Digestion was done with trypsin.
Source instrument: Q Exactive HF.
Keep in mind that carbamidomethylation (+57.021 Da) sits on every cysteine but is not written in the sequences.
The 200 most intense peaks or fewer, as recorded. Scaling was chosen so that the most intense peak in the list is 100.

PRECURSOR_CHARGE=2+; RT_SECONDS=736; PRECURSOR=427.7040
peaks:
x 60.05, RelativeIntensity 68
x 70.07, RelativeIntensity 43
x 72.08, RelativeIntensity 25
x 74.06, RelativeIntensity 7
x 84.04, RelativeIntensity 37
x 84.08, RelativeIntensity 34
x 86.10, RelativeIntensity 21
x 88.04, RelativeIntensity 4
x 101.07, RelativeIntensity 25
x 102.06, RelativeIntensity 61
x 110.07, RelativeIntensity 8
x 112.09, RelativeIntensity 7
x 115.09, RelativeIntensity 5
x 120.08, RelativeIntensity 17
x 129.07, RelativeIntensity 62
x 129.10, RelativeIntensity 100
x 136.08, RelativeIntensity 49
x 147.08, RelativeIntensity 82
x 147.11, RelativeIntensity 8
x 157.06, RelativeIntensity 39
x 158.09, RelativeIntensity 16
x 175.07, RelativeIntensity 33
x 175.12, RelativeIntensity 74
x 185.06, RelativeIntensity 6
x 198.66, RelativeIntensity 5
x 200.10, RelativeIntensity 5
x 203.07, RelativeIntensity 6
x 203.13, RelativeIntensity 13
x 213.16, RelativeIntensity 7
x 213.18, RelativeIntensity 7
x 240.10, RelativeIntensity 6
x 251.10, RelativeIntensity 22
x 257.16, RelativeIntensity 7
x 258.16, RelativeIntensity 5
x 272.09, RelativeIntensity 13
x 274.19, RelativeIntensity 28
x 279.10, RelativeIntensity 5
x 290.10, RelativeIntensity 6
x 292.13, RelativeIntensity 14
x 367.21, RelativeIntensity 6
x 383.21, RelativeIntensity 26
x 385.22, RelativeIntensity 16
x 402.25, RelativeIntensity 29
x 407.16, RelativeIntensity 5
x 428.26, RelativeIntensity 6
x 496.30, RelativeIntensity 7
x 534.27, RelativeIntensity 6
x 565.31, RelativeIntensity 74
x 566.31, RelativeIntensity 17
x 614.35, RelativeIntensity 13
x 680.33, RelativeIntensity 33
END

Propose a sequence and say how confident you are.
SSDYQVR, high, 99%

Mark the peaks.
147.08 a2, 565.31 y4, 175.12 y1, 60.05 a1, 136.08 imm(Y), 157.06 b2-H2O, 84.04 imm(Q-NH3), 680.33 y5, 175.07 b2, 402.25 y3, 274.19 y2, 101.07 imm(Q), 72.08 imm(V), 251.10 int DY-CO, 566.31 y4 isotope, 385.22 y3-NH3, 158.09 y1-NH3, 292.13 int YQ, 272.09 b3-H2O, 112.09 imm(R-NH3), 257.16 y2-NH3, 185.06 int SD-H2O, 203.07 int SD, 290.10 b3, 407.16 int DYQ, 279.10 int DY, 88.04 imm(D)

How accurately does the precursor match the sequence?
Compared with the calculated m/z (427.7038), the error amounts to +0.5 ppm.

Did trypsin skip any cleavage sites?
No missed cleavages.